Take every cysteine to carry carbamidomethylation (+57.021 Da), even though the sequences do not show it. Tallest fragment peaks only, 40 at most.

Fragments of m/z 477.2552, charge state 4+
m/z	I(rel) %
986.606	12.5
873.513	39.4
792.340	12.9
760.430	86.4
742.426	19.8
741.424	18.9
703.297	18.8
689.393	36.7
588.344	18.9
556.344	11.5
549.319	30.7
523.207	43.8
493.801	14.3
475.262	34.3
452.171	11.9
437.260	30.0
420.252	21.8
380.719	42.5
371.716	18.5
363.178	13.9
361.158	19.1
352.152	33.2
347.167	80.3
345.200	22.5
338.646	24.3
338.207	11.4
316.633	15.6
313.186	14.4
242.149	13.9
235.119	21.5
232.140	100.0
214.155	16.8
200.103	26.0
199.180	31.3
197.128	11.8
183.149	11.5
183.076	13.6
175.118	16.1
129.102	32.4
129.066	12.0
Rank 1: AGPHCPTAQLIATLKN(+0.98)GR
P(correct): 99%
Mods: deamidation on N16
Chemical formula: C81H136N26O25S
Error: +1.4 ppm
Matched intensity: 81%
Measured neutral mass: 1904.992 Da
What each peak is:
175.118 y1
232.140 y2
347.167 y3
475.262 y4
588.344 y5
689.393 y6
345.200 y6 2+
760.430 y7
380.719 y7 2+
873.513 y8
437.260 y8 2+
986.606 y9
493.801 y9 2+
129.066 b2
363.178 b4
523.207 b5
361.158 b7 2+
792.340 b8
742.426 y7-H2O
371.716 y7-H2O 2+
549.319 y10-NH3 2+
703.297 b7-H2O
352.152 b7-H2O 2+
200.103 internal AQ
214.155 internal QL-CO
235.119 internal PH
242.149 internal QL
313.186 internal AQL
452.171 internal GPHC

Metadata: Taxon: Homo sapiens. Sample conditions: clinical group: histologically normal; time: adult; material: platelets; extract: SDS-PAGE gel protein fractionation; method: gel fractionation, LTQ Orbitrap Elite; fraction: 22. Cleavage enzyme: trypsin. Frag. method: HCD.